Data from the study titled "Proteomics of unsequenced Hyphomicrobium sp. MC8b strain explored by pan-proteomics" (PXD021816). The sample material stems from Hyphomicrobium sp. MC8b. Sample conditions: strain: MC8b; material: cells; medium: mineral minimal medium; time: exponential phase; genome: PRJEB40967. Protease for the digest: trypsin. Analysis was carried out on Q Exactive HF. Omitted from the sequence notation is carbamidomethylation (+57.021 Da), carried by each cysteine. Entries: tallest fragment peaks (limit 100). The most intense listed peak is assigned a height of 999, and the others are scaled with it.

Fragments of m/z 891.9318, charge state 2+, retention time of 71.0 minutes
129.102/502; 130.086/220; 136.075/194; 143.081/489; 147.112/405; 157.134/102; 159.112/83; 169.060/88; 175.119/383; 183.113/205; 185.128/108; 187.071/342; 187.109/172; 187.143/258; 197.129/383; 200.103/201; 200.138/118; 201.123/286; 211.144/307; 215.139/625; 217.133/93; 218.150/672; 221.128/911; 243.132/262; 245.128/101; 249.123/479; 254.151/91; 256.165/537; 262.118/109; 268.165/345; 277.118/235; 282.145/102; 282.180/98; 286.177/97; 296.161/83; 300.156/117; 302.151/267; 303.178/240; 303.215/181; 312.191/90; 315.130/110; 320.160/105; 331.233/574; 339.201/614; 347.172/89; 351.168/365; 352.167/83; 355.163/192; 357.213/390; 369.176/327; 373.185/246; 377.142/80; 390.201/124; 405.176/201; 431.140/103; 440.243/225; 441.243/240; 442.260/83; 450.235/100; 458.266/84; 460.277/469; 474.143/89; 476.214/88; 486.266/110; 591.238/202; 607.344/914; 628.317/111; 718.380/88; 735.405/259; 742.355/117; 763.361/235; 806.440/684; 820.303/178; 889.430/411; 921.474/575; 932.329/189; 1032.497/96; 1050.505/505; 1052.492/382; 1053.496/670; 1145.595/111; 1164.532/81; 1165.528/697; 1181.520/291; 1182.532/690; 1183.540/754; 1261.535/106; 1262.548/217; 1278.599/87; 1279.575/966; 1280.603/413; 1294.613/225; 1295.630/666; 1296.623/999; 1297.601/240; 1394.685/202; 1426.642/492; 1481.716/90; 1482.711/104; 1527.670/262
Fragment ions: 129.102 = y1-H2O | 130.086 = y1-NH3 | 143.081 = b2 | 147.112 = y1 | 200.138 = y2-H2O | 201.123 = y2-NH3 | 218.150 = y2 | 256.165 = b3 | 268.165 = ALT-H2O internal | 286.177 = ALT internal | 315.130 = DAQ internal | 331.233 = y3 | 339.201 = b4-H2O | 347.172 = AQF internal | 357.213 = b4 | 377.142 = FND internal | 390.201 = FEL internal | 405.176 = QFE internal | 431.140 = DEDA internal | 442.260 = y4-H2O | 460.277 = y4 | 474.143 = NDED internal | 476.214 = AQFE internal | 486.266 = b5-H2O | 607.344 = y5 | 718.380 = y6-NH3 | 735.405 = y6 | 806.440 = y7 | 921.474 = y8 | 1032.497 = y9-H2O | 1050.505 = y9 | 1165.528 = y10 | 1262.548 = y11-NH3 | 1279.575 = y11 | 1426.642 = y12
ID: AALTFNDEDAQFELAK, 99%
Mods: none
Molecular formula: C79H119N19O28
Mass error: +1.0 ppm
Cleavages seen: 14 of 15
Further peaks fit a co-eluting peptide: EGLSVLEYFNSTHGAR, charge 2, m/z 890.44; its peaks: 175.119 = y1 | 187.071 = b2 | 300.156 = b3 | 303.178 = y3 | 628.317 = y6 | 742.355 = y7 | 889.430 = y8 | 1052.492 = y9 | 1294.613 = y11